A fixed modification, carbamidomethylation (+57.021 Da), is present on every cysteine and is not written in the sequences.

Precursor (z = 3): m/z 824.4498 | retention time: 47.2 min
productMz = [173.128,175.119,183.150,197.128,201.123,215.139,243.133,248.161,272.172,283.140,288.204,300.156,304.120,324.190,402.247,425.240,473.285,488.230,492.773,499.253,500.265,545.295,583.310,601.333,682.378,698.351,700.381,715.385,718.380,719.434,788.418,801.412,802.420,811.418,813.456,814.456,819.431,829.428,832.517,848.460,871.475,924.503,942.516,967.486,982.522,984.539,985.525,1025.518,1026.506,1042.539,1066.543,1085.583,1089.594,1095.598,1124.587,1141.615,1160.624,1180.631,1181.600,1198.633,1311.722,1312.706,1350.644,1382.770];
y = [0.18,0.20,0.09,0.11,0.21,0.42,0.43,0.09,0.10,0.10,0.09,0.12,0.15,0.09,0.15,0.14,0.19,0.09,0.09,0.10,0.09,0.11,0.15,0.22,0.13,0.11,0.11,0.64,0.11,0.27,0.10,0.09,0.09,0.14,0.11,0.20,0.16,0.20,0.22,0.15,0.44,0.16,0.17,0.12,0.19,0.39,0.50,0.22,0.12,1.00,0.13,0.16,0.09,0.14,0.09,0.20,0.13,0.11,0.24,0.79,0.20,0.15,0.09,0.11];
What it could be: {"ELVTGTVEIFAIGVGNGVNQANLR": "99%"}
Modifications: none
Matched intensity: 70%
Ions assigned: 173.128 -> internal VT-28 | 175.119 -> y1 | 201.123 -> internal VT | 215.139 -> a2 | 243.133 -> b2 | 288.204 -> y2 | 324.190 -> b3-18 | 402.247 -> y3 | 425.240 -> b4-18 | 473.285 -> y4 | 500.265 -> b5 | 583.310 -> b6-18 | 601.333 -> y5 | 682.378 -> b7-18 | 698.351 -> y6-17 | 700.381 -> b7 | 715.385 -> y6 | 811.418 -> b8-18 | 813.456 -> y16-17^2 | 814.456 -> y7 | 829.428 -> b8 | 871.475 -> y8 | 924.503 -> b9-18 | 942.516 -> b9 | 985.525 -> y9 | 1025.518 -> y10-17 | 1042.539 -> y10 | 1089.594 -> b10 | 1124.587 -> y11-17 | 1141.615 -> y11 | 1160.624 -> b11 | 1181.600 -> y12-17 | 1198.633 -> y12 | 1311.722 -> y13 | 1312.706 -> b13-18 | 1382.770 -> y14

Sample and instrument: The sample originates from Pocillopora acuta. Conditions of this sample: material: whole larvae (pool of 10); time: stage 4 settler. Protease for the digest: trypsin. Instrument = Q Exactive HF; fragmentation = HCD.